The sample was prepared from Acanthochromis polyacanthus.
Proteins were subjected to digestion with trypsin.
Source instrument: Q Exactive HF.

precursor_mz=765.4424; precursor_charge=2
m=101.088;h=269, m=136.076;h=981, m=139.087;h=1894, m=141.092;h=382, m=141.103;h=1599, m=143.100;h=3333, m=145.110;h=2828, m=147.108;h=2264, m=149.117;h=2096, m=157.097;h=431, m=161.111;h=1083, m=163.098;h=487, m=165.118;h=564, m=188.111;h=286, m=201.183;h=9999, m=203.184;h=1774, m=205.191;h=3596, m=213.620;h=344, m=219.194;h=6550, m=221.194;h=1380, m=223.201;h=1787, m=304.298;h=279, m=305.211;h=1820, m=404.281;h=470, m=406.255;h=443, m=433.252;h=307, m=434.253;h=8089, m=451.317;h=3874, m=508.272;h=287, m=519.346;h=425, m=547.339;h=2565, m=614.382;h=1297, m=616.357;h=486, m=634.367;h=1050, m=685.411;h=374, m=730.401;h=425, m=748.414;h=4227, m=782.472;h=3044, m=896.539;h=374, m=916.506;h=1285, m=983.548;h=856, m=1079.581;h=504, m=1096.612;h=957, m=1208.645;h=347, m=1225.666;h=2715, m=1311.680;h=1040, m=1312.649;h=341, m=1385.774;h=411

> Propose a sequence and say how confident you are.
[+304.2054]-EISNPAYK[+304.2054]
Probability correct: 0.99

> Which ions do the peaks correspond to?
y1 at 451.317, y2 at 614.382, y3 at 685.411, y4 at 782.472, y6 at 983.548, y7 at 1096.612, b1 at 434.253, b2 at 547.339, b3 at 634.367, b4 at 748.414, b6 at 916.506, b7 at 1079.581, b3-H2O at 616.357, b4-H2O at 730.401, a1 at 406.255, a2 at 519.346, immonium Y at 136.076, tag ion at 305.211

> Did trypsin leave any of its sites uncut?
The peptide contains none.

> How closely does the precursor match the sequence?
By calculation the m/z is 765.4428, which means an error of -0.5 ppm.

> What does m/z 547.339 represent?
The ion b2 gives the peak at m/z 547.339; it corresponds to the first 2 residues (EI), charge 1+.